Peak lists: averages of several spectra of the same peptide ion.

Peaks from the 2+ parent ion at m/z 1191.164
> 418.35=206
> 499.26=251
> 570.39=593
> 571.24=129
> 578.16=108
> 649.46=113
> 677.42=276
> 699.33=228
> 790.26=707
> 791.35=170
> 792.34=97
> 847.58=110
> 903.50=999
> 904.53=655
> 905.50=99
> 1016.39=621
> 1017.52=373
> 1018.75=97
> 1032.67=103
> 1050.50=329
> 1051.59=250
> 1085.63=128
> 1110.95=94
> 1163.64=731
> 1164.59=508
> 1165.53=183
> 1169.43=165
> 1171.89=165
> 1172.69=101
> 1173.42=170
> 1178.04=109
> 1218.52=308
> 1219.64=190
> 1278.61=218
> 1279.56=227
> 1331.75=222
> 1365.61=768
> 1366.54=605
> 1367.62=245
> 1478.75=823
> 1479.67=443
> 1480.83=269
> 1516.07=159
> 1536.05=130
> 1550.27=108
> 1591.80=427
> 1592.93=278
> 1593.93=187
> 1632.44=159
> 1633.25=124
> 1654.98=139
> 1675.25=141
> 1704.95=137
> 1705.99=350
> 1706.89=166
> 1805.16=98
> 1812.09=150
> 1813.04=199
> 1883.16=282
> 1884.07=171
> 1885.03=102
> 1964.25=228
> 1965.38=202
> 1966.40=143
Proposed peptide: (+304.21)-LC(+57.02)VLLISDIFGFEAPNLR, probability 99%
Molecular formula: C103[13C]7H177N26[15N]O29S | Matched intensity: 70% | Bonds covered: 13 of 17
Fragment annotation: 418.35 b1, 499.26 y4, 570.39 y5, 571.24 y5 isotope, 578.16 b2, 649.46 a3, 677.42 b3, 699.33 y6, 790.26 b4, 791.35 b4 isotope, 903.50 y8 or b5, 1016.39 b6, 1017.52 b6 isotope, 1050.50 y9, 1051.59 y9 isotope, 1085.63 b7-18, 1163.64 y10, 1164.59 y10 isotope, 1218.52 b8, 1219.64 b8 isotope, 1278.61 y11, 1331.75 b9, 1365.61 y12, 1366.54 y12 isotope, 1478.75 y13, 1479.67 y13 isotope, 1536.05 b11, 1591.80 y14, 1592.93 y14 isotope, 1704.95 y15, 1812.09 b13, 1813.04 b13 isotope, 1883.16 b14, 1884.07 b14 isotope

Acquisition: Sampled organism(s): Arabidopsis thaliana. Acquired with CID fragmentation. Fragments were measured at unit resolution, so match them within 0.5 m/z.